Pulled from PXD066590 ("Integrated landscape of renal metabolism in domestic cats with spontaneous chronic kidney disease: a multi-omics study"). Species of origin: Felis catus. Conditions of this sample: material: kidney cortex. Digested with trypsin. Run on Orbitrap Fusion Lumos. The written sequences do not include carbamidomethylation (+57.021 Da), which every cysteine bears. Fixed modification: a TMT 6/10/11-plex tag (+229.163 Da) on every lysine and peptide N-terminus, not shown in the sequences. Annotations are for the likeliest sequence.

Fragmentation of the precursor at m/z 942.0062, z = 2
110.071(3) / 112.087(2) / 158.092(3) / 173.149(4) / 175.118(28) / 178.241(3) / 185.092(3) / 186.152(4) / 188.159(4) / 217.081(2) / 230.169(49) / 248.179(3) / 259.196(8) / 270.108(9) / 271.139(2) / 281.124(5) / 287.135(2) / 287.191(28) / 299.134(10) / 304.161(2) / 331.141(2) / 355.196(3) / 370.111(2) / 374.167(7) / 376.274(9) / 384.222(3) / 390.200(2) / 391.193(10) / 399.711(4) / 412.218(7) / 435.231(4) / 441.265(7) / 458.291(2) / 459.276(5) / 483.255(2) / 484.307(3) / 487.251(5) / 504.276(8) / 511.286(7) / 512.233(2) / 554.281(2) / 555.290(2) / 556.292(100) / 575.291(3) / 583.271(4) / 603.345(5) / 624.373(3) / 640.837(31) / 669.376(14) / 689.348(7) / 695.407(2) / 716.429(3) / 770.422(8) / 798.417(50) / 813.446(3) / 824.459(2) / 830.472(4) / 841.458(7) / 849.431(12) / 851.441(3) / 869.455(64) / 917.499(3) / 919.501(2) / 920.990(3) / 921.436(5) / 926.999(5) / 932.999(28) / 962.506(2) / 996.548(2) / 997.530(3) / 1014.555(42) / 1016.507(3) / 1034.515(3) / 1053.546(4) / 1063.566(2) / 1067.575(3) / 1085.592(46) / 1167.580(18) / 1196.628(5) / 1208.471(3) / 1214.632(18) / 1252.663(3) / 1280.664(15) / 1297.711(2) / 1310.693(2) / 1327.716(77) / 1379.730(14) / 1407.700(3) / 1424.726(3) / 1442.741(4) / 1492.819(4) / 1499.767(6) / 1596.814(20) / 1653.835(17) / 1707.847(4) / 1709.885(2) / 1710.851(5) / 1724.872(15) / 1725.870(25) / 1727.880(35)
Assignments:
175.12 → y1 +R
304.16 → y2 +E
391.19 → y3 +S
504.28 → y4 +I
603.35 → y5 +V
716.43 → y6 +L
830.47 → y7 +N
917.50 → y8 +S
1014.56 → y9 +P
1085.59 → y10 +A
1214.63 → y11 +E
1327.72 → y12 +L
1442.74 → y13 +D
1499.77 → y14 +G
1596.81 → y15 +P
287.19 → b1 +G
441.27 → b3 +PG
556.29 → b4 +D
669.38 → b5 +L
798.42 → b6 +E
869.46 → b7 +A
1053.55 → b9 +PS
1167.58 → b10 +N
1280.66 → b11 +L
1379.73 → b12 +V
1492.82 → b13 +I
158.09 → y1-NH3
287.14 → y2-NH3
374.17 → y3-NH3
487.25 → y4-NH3
813.45 → y7-NH3
996.55 → y9-H2O
997.53 → y9-NH3
1067.58 → y10-H2O
1196.63 → y11-H2O
1310.69 → y12-NH3
1424.73 → y13-H2O
851.44 → b7-H2O
259.20 → a1
770.42 → a6
841.46 → a7
1252.66 → a11
933.00 → precursor-H2O++
185.09 → internal PS
217.08 → internal SE
270.11 → internal PGD
281.12 → internal PSN-H2O
299.13 → internal PSN
412.22 → internal PSNL
511.29 → internal PSNLV
512.23 → internal PGDLE
583.27 → internal PGDLEA
624.37 → internal PSNLVI
112.09 → immonium R-NH3
230.17 → whole tag
Proposed peptide: GPGDLEAPSNLVISER
Probability: 0.99
Competing matches: none found
PTMs: only the fixed ones
Molecular formula: C78[13C]4H136N21[15N]O28
Theoretical neutral mass: 1881.9999 Da
Backbone bonds with an ion: 15 of 15
Residues the ladder does not order: none